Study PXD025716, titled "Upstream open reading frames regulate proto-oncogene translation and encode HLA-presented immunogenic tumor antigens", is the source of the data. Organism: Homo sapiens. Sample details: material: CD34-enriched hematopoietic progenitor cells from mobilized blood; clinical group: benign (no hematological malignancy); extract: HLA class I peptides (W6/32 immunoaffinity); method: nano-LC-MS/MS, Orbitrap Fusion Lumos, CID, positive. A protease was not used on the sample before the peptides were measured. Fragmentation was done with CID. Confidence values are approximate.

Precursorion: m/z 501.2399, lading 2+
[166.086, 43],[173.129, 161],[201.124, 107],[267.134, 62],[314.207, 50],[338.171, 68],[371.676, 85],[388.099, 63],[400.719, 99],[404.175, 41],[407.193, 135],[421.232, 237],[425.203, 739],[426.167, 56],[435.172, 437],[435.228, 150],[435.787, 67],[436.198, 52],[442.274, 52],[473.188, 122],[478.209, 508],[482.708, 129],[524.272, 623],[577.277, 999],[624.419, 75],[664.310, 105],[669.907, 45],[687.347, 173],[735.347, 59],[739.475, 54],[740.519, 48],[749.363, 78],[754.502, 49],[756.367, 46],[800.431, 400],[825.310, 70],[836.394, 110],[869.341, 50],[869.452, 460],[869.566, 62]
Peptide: AYGWVSATF 99%
Theoretical neutral mass: 1000.4654 Da; Precursor mass error: -0.2 ppm; Matched intensity: 51%; Backbone bonds with an ion: 5 of 8; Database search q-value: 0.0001; From protein: Hippocampus abundant transcript-like protein 1 (MFSD14B, Q5SR56); Position in protein: 167-175; Measured neutral mass: 1000.465 Da
Peak identities:
166.086  y1
267.134  y2
338.171  y3
407.193  y4-H2O
425.203  y4
478.209  b4
524.272  y5
577.277  b5
664.310  b6
735.347  b7
749.363  y7-H2O
836.394  b8
Probably mixed in: SLLDGHFVL [z=2] - b2 201.124, b3 314.207, y6 687.347, y7 800.431, b8 869.452